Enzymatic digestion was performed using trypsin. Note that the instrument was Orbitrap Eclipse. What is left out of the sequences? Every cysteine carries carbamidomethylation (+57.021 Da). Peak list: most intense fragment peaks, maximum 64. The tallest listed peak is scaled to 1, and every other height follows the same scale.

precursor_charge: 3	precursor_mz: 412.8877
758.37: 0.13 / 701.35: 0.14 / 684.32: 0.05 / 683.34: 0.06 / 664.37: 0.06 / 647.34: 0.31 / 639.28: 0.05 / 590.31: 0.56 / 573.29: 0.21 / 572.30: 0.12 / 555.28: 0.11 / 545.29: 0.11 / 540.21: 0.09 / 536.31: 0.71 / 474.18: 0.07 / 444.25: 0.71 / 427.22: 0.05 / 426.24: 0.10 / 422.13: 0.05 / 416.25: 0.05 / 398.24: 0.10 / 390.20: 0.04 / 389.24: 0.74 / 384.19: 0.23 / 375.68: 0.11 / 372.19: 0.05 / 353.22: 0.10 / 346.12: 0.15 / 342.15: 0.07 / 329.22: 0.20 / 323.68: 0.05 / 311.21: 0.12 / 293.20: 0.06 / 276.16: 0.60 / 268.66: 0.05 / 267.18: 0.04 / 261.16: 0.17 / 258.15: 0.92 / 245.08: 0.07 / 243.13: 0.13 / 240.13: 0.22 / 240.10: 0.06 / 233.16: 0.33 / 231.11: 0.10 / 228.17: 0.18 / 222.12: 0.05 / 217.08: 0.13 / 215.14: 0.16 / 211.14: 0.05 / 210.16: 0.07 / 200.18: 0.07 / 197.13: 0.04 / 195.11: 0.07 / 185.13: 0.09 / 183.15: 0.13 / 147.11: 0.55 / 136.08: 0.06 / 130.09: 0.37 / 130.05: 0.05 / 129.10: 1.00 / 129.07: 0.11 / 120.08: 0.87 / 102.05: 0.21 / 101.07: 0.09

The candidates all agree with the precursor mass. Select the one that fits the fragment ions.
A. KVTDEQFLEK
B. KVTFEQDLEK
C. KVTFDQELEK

(A)
Totals of matched b and y ions: 11 for A, 5 for B and 5 for C.

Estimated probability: 99%
Identified fragments: Imm-Q (101.07), Imm-E (102.05), Imm-F (120.08), y1-H2O (129.10), y1-NH3 (130.09), y1 (147.11), a2 (200.18), b2-H2O (210.16), b2-NH3 (211.14), int. LE-CO (215.14), int. TD (217.08), b2 (228.17), int. FL-CO (233.16), int. LE (243.13), int. DE (245.08), y2-H2O (258.15), int. FL (261.16), y4^2 (268.66), y2 (276.16), b3-H2O (311.21), y5-H2O^2 (323.68), b3 (329.22), int. TDE (346.12), int. FLE-H2O (372.19), y3 (389.24), int. FLE (390.20), a4 (416.25), b4-H2O (426.24), b4-NH3 (427.22), b4 (444.25), int. TDEQ (474.18), y4 (536.31), a5 (545.29), b5-H2O (555.28), b5 (573.29), y5-NH3 (647.34), y5 (664.37), b6-H2O (683.34), b6-NH3 (684.32), b6 (701.35)